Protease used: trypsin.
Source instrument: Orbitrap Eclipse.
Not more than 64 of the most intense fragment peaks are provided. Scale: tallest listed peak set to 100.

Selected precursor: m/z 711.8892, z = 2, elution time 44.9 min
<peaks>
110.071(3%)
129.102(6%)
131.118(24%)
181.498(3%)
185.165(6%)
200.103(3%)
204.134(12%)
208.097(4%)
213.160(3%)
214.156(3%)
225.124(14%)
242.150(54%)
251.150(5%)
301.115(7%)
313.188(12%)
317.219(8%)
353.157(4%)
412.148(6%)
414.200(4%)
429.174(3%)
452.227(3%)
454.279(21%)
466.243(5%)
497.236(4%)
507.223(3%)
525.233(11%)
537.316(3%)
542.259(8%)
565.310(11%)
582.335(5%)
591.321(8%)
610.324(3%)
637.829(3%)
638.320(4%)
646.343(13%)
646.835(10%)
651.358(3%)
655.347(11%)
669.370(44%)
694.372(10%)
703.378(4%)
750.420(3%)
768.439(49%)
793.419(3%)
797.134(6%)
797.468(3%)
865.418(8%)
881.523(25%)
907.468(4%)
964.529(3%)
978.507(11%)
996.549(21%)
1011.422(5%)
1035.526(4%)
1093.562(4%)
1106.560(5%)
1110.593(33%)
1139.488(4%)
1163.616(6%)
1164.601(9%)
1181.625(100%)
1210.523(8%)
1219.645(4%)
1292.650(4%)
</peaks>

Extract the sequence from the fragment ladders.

The precursor, m/z 711.8892 with charge state 2+, has neutral mass 1421.764 Da.

y ions, from the C-terminus, starting at water plus a proton (19.018):
y2 204.134: +185.116 = perhaps G + K (order unknown)
y3 317.219: +113.085 = L/I
y4 454.279: +137.060 = H
y5 582.335: +128.056 = Q
y6 669.370: +87.035 = S
y7 768.439: +99.069 = V
y8 881.523: +113.084 = L/I
y9 996.549: +115.026 = D
y10 1110.593: +114.044 = N
y11 1181.625: +71.032 = A
The whole peptide (MH+) lies 241.15 above the last y ion, matching perhaps L/I + Q (order unknown)

Here is the b series, read from the N-terminus and starting from a proton (1.007):
b2 242.150: +241.143 = perhaps L/I + Q (order unknown)
b3 313.188: +71.038 = A
b5 542.259: +229.071 = perhaps D + N (order unknown)
b6 655.347: +113.088 = L/I
b(n) 1106.560: +451.213 = a gap (residues unknown)
b(n) 1219.645: +113.085 = L/I
Last b ion to whole peptide (MH+, less water): 185.12 = perhaps G + K (order unknown)

From these steps alone: [gap 241.143]ANDLVSQHL[gap 185.116]. L stands for leucine or isoleucine, which have the same mass.

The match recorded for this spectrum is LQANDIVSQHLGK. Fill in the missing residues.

Gap 241.143 -> LQ (241.143)
Gap 185.116 -> GK (185.116)
Total: 1421.763 Da calculated, 1421.764 Da from the precursor.

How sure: 99%
Assigned peaks:
- 204.13: y2
- 317.22: y3
- 454.28: y4
- 582.34: y5
- 669.37: y6
- 768.44: y7
- 881.52: y8
- 996.55: y9
- 1110.59: y10
- 1181.63: y11
- 591.32: y11^2
- 242.15: b2
- 313.19: b3
- 542.26: b5
- 655.35: b6
- 1106.56: b10
- 1219.65: b11
- 610.32: b11^2
- 129.10: y1-H2O
- 565.31: y5-NH3
- 651.36: y6-H2O
- 750.42: y7-H2O
- 1093.56: y10-NH3
- 1163.62: y11-H2O
- 1164.60: y11-NH3
- 646.34: y12-H2O^2
- 646.84: y12-NH3^2
- 225.12: b2-NH3
- 525.23: b5-NH3
- 638.32: b6-NH3
- 214.16: a2
- 703.38: p-NH3^2
- 185.17: int. IV-CO
- 200.10: int. QA
- 213.16: int. IV
- 251.15: int. HL
- 301.12: int. AND
- 353.16: int. SQH
- 414.20: int. ANDI
- 429.17: int. QAND
- 452.23: int. VSQH
- 466.24: int. SQHL
- 110.07: Imm-H